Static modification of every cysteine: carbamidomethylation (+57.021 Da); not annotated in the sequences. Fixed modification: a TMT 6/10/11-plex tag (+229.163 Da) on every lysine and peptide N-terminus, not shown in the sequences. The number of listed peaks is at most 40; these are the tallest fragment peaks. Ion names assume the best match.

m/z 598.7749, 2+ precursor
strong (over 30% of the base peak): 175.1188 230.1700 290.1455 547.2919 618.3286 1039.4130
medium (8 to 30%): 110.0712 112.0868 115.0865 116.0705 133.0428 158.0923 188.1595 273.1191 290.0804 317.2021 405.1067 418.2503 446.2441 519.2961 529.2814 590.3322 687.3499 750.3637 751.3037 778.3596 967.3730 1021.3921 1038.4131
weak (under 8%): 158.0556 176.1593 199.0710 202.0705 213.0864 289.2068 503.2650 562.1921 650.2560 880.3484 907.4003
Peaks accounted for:
175.1188,y(1)
230.1700,whole tag
290.1455,y(2)
547.2919,b(3)
618.3286,b(4)
446.2441,b(2)
158.0923,y(1)-NH3
133.0428,immonium C(cam)
778.3596,b(5)
112.0868,immonium R-NH3
750.3637,a(5)
751.3037,y(6)
317.2021,b(1)
418.2503,a(2)
590.3322,a(4)
273.1191,y(2)-NH3
290.0804,int(CE)
529.2814,b(3)-H2O
519.2961,a(3)
405.1067,int(CED)
650.2560,y(5)
289.2068,a(1)
907.4003,b(6)
562.1921,y(4)-NH3
880.3484,y(7)
Putative peptide: SETACEDR
Estimated confidence: high, 99%
Chemical formula: C43[13C]4H78N13[15N]O20S; Precursor mass error: +0.9 ppm; Explained intensity: 71%; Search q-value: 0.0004; Source protein: Uridine-cytidine kinase-like 1 (UCKL1, Q9NWZ5); Taxon: Homo sapiens; Measured neutral mass: 1195.535 Da; Order not fixed by the main ion series: none

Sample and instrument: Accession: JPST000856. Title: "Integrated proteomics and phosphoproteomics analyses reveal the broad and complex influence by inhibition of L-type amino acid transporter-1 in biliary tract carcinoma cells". Sample species: Homo sapiens. Experimental condition: strain: KKU-100; material: biliary tract cancer cells; extract: whole proteome. The proteins had been digested by trypsin. These spectra were measured on Q Exactive.